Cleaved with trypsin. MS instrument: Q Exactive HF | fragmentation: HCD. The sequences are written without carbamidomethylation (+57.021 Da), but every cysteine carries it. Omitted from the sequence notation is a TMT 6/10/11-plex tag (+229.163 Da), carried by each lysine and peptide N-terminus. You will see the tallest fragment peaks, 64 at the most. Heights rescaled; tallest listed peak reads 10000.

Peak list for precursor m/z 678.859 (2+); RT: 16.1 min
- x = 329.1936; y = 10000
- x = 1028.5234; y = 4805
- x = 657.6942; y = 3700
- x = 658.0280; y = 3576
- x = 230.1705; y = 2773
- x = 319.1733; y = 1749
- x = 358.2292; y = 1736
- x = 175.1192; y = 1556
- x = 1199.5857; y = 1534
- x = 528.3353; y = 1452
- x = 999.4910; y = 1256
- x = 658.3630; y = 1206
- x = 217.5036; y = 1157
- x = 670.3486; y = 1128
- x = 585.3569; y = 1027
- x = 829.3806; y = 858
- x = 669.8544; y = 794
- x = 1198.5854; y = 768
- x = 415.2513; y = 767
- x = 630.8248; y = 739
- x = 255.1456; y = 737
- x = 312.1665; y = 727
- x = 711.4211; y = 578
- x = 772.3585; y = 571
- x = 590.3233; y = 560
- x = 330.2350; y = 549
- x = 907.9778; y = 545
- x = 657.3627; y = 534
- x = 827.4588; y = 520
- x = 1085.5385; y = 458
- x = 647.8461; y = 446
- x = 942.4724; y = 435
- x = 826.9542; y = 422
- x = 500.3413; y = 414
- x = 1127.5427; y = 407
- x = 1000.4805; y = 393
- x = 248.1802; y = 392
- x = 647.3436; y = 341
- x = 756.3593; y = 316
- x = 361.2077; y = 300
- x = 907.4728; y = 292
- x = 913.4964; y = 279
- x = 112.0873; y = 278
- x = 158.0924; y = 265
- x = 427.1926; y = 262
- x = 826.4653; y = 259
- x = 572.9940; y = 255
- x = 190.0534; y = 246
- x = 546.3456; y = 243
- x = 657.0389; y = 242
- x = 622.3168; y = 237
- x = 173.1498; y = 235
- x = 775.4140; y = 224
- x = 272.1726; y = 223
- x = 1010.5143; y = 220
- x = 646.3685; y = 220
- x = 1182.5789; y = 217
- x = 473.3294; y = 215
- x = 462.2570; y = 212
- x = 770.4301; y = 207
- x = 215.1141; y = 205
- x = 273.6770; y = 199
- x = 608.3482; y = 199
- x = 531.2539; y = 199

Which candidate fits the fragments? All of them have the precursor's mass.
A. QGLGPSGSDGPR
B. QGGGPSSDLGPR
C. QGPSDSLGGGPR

QGLGPSGSDGPR, listed as A. The number of matched b and y ions is 16 for A, 10 for B and 10 for C.

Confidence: very strong
Peak assignments: [(112.0873, "Imm-R-NH3"), (158.0924, "y1-NH3"), (175.1192, "y1"), (230.1705, "whole tag"), (255.1456, "y2-NH3"), (272.1726, "y2"), (312.1665, "y3-NH3"), (329.1936, "y3"), (330.2350, "a1"), (358.2292, "b1"), (415.2513, "b2"), (427.1926, "y4-NH3"), (500.3413, "a3"), (528.3353, "b3"), (531.2539, "y5"), (585.3569, "b4"), (669.8544, "precursor-H2O++"), (670.3486, "precursor-NH3++"), (772.3585, "y8"), (826.4653, "b7"), (829.3806, "y9"), (913.4964, "b8"), (942.4724, "y10"), (999.4910, "y11"), (1010.5143, "b9-H2O"), (1028.5234, "b9"), (1085.5385, "b10")]